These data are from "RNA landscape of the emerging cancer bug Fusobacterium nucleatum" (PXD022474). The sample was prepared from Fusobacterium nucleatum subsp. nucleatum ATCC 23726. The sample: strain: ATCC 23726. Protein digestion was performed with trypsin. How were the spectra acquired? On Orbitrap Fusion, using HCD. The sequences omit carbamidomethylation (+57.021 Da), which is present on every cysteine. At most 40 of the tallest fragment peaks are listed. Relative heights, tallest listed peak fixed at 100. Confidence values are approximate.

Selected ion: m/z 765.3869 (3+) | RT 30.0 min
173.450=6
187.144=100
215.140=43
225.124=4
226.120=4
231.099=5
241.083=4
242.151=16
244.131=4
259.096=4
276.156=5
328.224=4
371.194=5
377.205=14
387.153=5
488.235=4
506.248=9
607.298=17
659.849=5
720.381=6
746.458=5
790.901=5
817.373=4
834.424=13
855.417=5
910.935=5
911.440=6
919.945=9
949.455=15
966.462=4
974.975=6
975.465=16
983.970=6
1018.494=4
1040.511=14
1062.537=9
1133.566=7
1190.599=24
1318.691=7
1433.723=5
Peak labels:
- y2, 276.156
- y3, 377.205
- y4, 506.248
- y5, 607.298
- y6, 720.381
- y7, 834.424
- y8, 949.455
- y9, 1062.537
- y10, 1133.566
- y11, 1190.599
- y12, 1318.691
- y12²⁺, 659.849
- y13, 1433.723
- y14²⁺, 790.901
- y15²⁺, 855.417
- y16²⁺, 919.945
- y17²⁺, 983.970
- y18²⁺, 1040.511
- b2, 215.140
- b3, 328.224
- y4-H2O, 488.235
- y16-H2O²⁺, 910.935
- y17-H2O²⁺, 974.975
- y17-NH3²⁺, 975.465
- a2, 187.144
- int TE, 231.099
- int IQ, 242.151
- int DK, 244.131
- int IQE, 371.194
- int QEE, 387.153
- y16-H2O²⁺ M+1, 911.440
Peptide: TIIQEEFDKGALDNLTETEK (high, 99%)
Modified residues: none; Chemical formula: C99H160N24O38; Theoretical neutral mass: 2293.1325 Da; Cleavages seen: 17 of 19; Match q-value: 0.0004; Source protein: Bacterial extracellular solute-binding protein, family 7 (HMPREF0397_0438, D5RB53); Neutral mass: 2293.139 Da